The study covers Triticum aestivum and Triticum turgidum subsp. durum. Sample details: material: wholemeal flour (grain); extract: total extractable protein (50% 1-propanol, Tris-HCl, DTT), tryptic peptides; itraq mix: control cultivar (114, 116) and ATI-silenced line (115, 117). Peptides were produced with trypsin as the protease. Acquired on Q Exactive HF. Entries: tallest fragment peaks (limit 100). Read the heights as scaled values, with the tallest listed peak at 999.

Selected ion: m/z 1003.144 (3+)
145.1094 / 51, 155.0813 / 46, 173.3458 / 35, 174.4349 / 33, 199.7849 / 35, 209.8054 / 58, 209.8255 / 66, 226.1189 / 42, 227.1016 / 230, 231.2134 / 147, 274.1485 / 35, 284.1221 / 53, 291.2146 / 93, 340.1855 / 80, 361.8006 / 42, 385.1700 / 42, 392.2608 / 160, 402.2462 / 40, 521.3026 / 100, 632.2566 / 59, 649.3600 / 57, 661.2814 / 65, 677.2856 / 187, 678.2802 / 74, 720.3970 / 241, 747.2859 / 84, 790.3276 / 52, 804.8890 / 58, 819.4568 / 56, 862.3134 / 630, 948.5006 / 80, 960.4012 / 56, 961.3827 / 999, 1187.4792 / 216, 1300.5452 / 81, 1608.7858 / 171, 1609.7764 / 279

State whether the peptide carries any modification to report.
Yes. Modification list: an iTRAQ 4-plex tag on the N-terminus and an iTRAQ 4-plex tag on K24.

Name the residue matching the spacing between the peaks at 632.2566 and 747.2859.
Taking the difference yields 115.0293, in agreement with aspartate (D), residue mass 115.0269.

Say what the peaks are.
145.1094: whole tag
155.0813: int(PG)
227.1016: int(PE)
274.1485: b1
284.1221: int(PGE)
291.2146: y1
340.1855: int(PEL)
385.1700: int(PGET)
392.2608: y2
521.3026: y3
632.2566: b4
649.3600: y4
661.2814: int(PGETFE)
720.3970: y5
747.2859: b5
804.8890: y13^2+
819.4568: y6
862.3134: b6
948.5006: y7
961.3827: b7
1187.4792: b9
1300.5452: b10
1608.7858: y13
1609.7764: y13 13C

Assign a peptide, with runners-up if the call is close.
(itraq4)-EENDDDVPELVPGETFEEVAQETK(itraq4)
Match confidence: 0.99

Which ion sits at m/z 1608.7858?
The peak at m/z 1608.7858 is assigned to y13, which represents the last 13 residues (PGETFEEVAQETK), charge 1+.

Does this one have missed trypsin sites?
None were missed.

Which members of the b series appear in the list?
b1, b4, b5, b6, b7, b9 and b10.

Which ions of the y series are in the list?
y1, y2, y3, y4, y5, y6, y7 and y13.